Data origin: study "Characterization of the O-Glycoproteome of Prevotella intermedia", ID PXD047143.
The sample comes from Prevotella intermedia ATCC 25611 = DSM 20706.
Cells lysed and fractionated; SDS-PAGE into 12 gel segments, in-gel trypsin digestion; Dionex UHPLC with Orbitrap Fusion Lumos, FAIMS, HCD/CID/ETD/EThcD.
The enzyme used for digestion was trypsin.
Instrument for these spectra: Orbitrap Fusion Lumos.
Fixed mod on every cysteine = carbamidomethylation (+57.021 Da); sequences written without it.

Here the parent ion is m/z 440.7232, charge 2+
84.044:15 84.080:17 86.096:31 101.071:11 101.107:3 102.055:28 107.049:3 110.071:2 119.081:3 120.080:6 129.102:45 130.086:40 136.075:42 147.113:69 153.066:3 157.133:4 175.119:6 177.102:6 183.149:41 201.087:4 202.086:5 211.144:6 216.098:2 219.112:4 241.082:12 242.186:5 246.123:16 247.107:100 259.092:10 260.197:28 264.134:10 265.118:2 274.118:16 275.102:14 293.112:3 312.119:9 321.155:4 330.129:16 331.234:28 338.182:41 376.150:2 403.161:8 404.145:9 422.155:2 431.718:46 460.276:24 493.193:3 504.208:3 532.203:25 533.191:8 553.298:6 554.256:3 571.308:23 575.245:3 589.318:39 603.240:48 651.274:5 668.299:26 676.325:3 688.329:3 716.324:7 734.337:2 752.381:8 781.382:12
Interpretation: QYEEALK [confident]
Mods: none
Elemental formula: C39H61N9O14
Share of listed intensity explained: 69%
Order not fixed by the main ion series: none
What each peak is:
ion	m/z
immonium E-H2O	84.044
immonium K-NH3	84.080
immonium L/I	86.096
a1	101.071
immonium K	101.107
immonium E	102.055
y1-H2O	129.102
y1-NH3	130.086
immonium Y	136.075
y1	147.113
int(EA)	201.087
int(EE-H2O)	241.082
y2-H2O	242.186
int(EE)	259.092
y2	260.197
a2	264.134
int(YE-CO)	265.118
b2-H2O	274.118
b2-NH3	275.102
int(YE)	293.112
int(EEA-H2O)	312.119
int(EEA)	330.129
y3	331.234
b3-H2O	403.161
b3-NH3	404.145
int(YEE)	422.155
precursor-H2O 2+	431.718
y4	460.276
int(YEEA)	493.193
b4-H2O	532.203
b4-NH3	533.191
y5-H2O	571.308
y5	589.318
b5-H2O	603.240
b6-H2O	716.324
b6	734.337
y6	752.381